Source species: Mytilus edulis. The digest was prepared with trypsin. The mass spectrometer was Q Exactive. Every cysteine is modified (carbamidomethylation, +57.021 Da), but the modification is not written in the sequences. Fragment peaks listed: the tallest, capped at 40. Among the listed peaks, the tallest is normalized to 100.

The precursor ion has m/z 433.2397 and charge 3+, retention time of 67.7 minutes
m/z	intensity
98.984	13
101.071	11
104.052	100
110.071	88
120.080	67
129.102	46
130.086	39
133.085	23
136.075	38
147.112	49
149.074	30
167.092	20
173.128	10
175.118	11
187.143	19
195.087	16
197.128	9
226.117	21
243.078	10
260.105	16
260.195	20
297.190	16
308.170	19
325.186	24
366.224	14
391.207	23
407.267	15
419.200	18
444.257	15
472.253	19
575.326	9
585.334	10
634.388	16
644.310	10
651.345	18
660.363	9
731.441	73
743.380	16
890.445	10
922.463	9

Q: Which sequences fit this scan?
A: MQLGHPGAVFLK
How sure: high, 99%

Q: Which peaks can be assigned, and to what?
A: immonium Q at 101.071 | immonium M at 104.052 | immonium H at 110.071 | immonium F at 120.080 | y1-H2O at 129.102 | y1-NH3 at 130.086 | y1 at 147.112 | int(GH-CO) at 167.092 | int(GH) at 195.087 | int(PGA) at 226.117 | b2-NH3 at 243.078 | b2 at 260.105 | y2 at 260.195 | int(LGH) at 308.170 | int(PGAV) at 325.186 | y7++ at 366.224 | y3 at 407.267 | int(PGAVF) at 472.253 | y11-NH3++ at 575.326 | int(PGAVFL) at 585.334 | y6 at 634.388 | y7 at 731.441

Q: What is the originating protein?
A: Cytochrome c oxidase subunit 1 (COI, P41774), residues 56 to 67 (shared; other genes: 18).

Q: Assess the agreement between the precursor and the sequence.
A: The error is -3.1 ppm, given a calculated m/z of 433.2410.